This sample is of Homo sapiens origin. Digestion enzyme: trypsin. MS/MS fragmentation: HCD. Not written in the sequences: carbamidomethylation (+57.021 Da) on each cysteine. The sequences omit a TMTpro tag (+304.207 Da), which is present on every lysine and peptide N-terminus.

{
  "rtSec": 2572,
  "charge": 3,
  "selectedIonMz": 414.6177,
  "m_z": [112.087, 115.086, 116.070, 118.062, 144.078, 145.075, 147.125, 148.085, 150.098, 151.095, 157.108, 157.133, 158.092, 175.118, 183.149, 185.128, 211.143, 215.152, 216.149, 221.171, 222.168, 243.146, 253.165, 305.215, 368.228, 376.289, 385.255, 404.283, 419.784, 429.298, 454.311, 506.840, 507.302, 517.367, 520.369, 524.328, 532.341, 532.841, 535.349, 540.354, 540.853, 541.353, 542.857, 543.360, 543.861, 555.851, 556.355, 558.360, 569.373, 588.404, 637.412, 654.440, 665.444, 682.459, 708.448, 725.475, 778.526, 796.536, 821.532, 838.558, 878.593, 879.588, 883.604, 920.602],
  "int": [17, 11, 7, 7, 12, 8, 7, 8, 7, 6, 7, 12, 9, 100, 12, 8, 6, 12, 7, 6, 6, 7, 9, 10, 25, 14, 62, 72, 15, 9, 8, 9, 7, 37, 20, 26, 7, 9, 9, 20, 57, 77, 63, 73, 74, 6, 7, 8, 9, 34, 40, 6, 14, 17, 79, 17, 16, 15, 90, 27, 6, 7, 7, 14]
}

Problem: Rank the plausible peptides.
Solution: VIAIRPIR
Confidence: confident

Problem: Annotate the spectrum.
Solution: 112.087 Imm-R-NH3, 157.108 y1-H2O, 157.133 internal-IA-CO, 158.092 y1-NH3, 175.118 y1, 183.149 internal-PI-CO, 185.128 internal-IA, 211.143 internal-PI, 305.215 whole tag, 368.228 y3-NH3, 376.289 a1, 385.255 y3, 404.283 b1, 419.784 y7 2+, 429.298 b5 2+, 454.311 internal-IAIR, 517.367 b2, 524.328 y4-NH3, 541.353 y4, 588.404 b3, 637.412 y5-NH3, 654.440 y5, 708.448 y6-NH3, 725.475 y6, 821.532 y7-NH3, 838.558 y7

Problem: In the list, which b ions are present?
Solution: b1, b2, b3 and b5.